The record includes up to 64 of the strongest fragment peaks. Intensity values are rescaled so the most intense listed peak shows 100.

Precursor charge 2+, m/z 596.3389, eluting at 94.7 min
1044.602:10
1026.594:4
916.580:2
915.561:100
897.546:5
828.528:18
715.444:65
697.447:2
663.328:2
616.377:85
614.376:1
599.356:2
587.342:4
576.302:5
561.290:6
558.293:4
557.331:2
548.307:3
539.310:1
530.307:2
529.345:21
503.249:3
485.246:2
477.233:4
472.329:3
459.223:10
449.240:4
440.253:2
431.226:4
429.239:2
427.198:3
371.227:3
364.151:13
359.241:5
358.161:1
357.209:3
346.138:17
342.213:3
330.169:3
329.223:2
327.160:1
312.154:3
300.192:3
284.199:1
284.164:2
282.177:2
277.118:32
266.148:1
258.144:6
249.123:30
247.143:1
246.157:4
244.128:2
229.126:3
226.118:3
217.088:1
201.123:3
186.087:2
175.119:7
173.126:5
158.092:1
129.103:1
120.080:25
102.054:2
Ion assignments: y(1) at 175.119; y(2) at 246.157; y(3) at 359.241; y(5) at 529.345; y(6) at 616.377; y(7) at 715.444; y(8) at 828.528; y(9) at 915.561; y(10) at 1044.602; b(2) at 277.118; b(3) at 364.151; b(4) at 477.233; b(5) at 576.302; b(6) at 663.328; y(1)-NH3 at 158.092; y(2)-NH3 at 229.126; y(3)-NH3 at 342.213; y(6)-NH3 at 599.356; y(9)-H2O at 897.546; y(10)-H2O at 1026.594; b(3)-H2O at 346.138; b(4)-H2O at 459.223; b(5)-H2O at 558.293; a(2) at 249.123; a(4) at 449.240; a(5) at 548.307; internal-SL at 201.123; internal-VSG-H2O at 226.118; internal-VSG at 244.128; internal-SGL at 258.144; internal-GLI at 284.199; internal-SLV at 300.192; internal-SGLI at 371.227; immonium E at 102.054; immonium F at 120.080
Best hit: FESLVSGLIAR
Assignment confidence: 99%
Modified residues: none
Mass error: -2.2 ppm
Backbone bonds with an ion: 9 of 10
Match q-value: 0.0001
Observed mass: 1190.663 Da
Residues the ladder does not order: G7-L8

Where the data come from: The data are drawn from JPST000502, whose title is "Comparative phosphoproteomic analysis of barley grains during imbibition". Conditions of this sample: organism: Hordeum vulgare; strain: Golden Promise; material: embryo; extract: phosphopeptide enrichment (HAMMOC, titania). The digest was prepared with trypsin. Spectrometer: TripleTOF 5600.